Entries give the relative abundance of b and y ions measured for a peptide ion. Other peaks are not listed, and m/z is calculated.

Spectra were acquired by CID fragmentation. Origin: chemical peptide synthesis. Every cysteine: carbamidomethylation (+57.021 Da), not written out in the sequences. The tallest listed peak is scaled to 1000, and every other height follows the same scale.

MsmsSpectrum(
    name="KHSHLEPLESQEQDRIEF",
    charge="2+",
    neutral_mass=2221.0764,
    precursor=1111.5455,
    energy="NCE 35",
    mz=np.array([408.213,490.252,564.314,603.336,679.341,697.333,732.379,745.860,807.400,829.432,907.943,935.453,936.442,942.516,964.485,978.969,1029.006,1047.498,1064.501,1071.558,1151.533,1158.590,1280.575,1286.649,1393.659,1415.691,1490.712,1543.750,1619.755,1658.777,1732.839,1869.898,1956.930]),
    i=np.array([10,20,200,60,40,20,220,10,80,10,50,210,50,40,360,270,360,710,30,150,280,20,80,20,30,60,1000,20,270,130,140,100,120]),
    label=["y3","b4","y4","b5","y5","y11^2","b6","y12^2","y6","b7","b15^2","y15^2","y7","b8","b16^2","y16^2","b17^2","y17^2","y8","b9","y9","b10","y10","b11","y11","b12","y12","b13","y13","b14","y14","y15","y16"]
)

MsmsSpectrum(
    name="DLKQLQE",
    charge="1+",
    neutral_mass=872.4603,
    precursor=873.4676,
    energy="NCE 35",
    mz=np.array([276.119,357.213,389.203,485.272,517.262,598.356,645.357,726.414,758.441]),
    i=np.array([42,146,21,719,250,812,646,1000,854]),
    label=["y2","b3","y3","b4","y4","b5","y5","b6","y6"]
)

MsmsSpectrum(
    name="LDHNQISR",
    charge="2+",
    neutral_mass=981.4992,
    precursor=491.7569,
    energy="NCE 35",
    mz=np.array([175.119,252.150,262.151,366.177,375.235,377.701,435.215,480.220,503.294,608.279,617.337,721.363,754.395,808.395]),
    i=np.array([20,20,40,70,60,1000,210,30,80,30,280,40,60,20]),
    label=["y1","y4^2","y2","b3","y3","y6^2","y7^2","b4","y4","b5","y5","b6","y6","b7"]
)

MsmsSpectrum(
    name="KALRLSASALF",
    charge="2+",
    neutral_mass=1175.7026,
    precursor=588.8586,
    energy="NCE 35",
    mz=np.array([279.170,414.259,432.751,449.777,469.325,489.293,506.319,508.277,582.409,669.441,740.478,827.510,898.547,1011.631,1048.615]),
    i=np.array([40,10,10,210,20,10,1000,10,20,20,30,20,110,50,30]),
    label=["y2","b8^2","y8^2","b9^2","b4","y9^2","b10^2","y5","b5","b6","b7","b8","b9","b10","y10"]
)

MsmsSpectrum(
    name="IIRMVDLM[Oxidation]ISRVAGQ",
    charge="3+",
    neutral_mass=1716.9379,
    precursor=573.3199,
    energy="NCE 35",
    mz=np.array([204.098,227.175,257.662,275.135,365.714,374.203,421.252,439.232,494.770,495.774,514.317,530.305,551.312,553.287,594.828,613.385,617.337,672.878,722.412,728.412,730.421,746.392,757.931,786.442,841.496,877.456,988.532]),
    i=np.array([60,10,20,20,30,20,20,50,210,70,20,110,220,50,40,20,150,120,320,120,240,60,1000,430,40,10,40]),
    label=["y2","b2","b4^2","y3","y7^2","y4","b7^2","y8^2","b8^2","y9^2","b4","y5","b9^2","y10^2","b10^2","b5","y6","b11^2","b12^2","b6","y7","y13^2","b13^2","b14^2","b7","y8","b8"]
)

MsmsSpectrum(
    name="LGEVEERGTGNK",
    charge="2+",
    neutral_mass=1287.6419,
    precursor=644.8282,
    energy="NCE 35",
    mz=np.array([261.156,300.155,316.677,318.177,381.199,399.224,407.209,419.225,445.720,476.246,486.243,495.254,514.754,528.266,559.775,571.775,588.286,632.347,657.309,761.390,813.410,870.432,890.433,971.479,989.501,1028.501,1118.544,1142.544,1175.565]),
    i=np.array([40,360,10,380,90,140,10,70,60,230,100,460,40,120,440,90,1000,450,50,570,280,140,660,310,200,270,40,400,50]),
    label=["y2","b3","y6^2","y3","y7^2","b4","b7^2","y4","y8^2","y5","b9^2","y9^2","b10^2","b5","y10^2","b11^2","y11^2","y6","b6","y7","b7","b8","y8","b9","y9","b10","y10","b11","y11"]
)

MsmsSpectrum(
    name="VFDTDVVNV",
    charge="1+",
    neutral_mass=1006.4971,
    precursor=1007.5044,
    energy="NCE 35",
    mz=np.array([362.171,430.266,463.219,545.293,578.246,646.341,677.314,761.368,776.383,890.425,908.436]),
    i=np.array([30,10,30,20,170,30,730,30,1000,540,20]),
    label=["b3","y4","b4","y5","b5","y6","b6","y7","b7","b8","y8"]
)

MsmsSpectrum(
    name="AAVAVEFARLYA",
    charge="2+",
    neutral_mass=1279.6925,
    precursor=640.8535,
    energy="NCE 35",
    mz=np.array([242.150,253.118,313.187,366.202,412.255,458.256,514.798,522.303,541.298,569.816,593.341,596.330,605.335,688.366,740.409,759.404,869.452,915.505,968.520,1028.589,1039.557]),
    i=np.array([10,80,30,40,40,200,280,80,50,20,40,1000,20,30,60,80,90,190,30,740,20]),
    label=["b3","y2","b4","y3","b5","b9^2","b10^2","y4","b6","y10^2","y5","b11^2","y11^2","b7","y6","b8","y7","b9","y8","b10","y9"]
)

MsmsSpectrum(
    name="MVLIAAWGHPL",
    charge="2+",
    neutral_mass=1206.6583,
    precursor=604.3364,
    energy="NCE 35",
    mz=np.array([229.155,231.116,344.200,366.214,376.198,423.235,432.740,457.284,489.282,490.263,528.321,538.816,609.314,680.352,751.389,785.438,842.459,864.473,977.557,979.518,1076.571]),
    i=np.array([220,240,380,120,10,580,20,400,300,40,380,110,50,710,1000,780,150,470,680,410,50]),
    label=["y2","b2","b3","y3","y7^2","y4","y8^2","b4","y9^2","b9^2","b5","y10^2","y5","y6","y7","b7","b8","y8","y9","b9","b10"]
)